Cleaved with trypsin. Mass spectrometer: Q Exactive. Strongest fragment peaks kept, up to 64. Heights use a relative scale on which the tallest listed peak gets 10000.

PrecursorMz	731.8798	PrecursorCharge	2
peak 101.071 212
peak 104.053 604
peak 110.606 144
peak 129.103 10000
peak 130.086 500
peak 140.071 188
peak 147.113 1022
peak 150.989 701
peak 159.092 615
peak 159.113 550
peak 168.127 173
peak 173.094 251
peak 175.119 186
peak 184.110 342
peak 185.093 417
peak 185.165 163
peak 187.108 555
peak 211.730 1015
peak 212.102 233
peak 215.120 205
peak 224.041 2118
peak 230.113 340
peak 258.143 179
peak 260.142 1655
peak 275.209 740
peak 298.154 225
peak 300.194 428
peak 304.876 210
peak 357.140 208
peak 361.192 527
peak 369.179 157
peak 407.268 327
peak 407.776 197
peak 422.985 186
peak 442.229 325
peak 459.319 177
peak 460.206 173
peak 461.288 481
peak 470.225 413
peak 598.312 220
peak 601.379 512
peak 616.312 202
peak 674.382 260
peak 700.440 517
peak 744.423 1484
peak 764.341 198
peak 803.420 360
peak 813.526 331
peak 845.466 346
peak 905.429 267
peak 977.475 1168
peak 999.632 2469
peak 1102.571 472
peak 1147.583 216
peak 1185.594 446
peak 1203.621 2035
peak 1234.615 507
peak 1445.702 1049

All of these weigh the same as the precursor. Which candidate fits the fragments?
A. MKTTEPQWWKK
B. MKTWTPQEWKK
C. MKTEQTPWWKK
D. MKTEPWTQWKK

Final answer: C, MKTEQTPWWKK. Matched b and y ions: 7 for A, 7 for B, 9 for C and 7 for D.

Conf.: very high, 99%
Ion assignments:
imm. Q 101.071
imm. M 104.053
y1-18 129.103
y1-17 130.086
y1 147.113
imm. W 159.092
b2 260.142
y2 275.209
b3 361.192
TEQT internal 460.206
y3 461.288
PWWK internal 598.312
y5 744.423
y6 845.466
y8 1102.571
y9-18 1185.594
y9 1203.621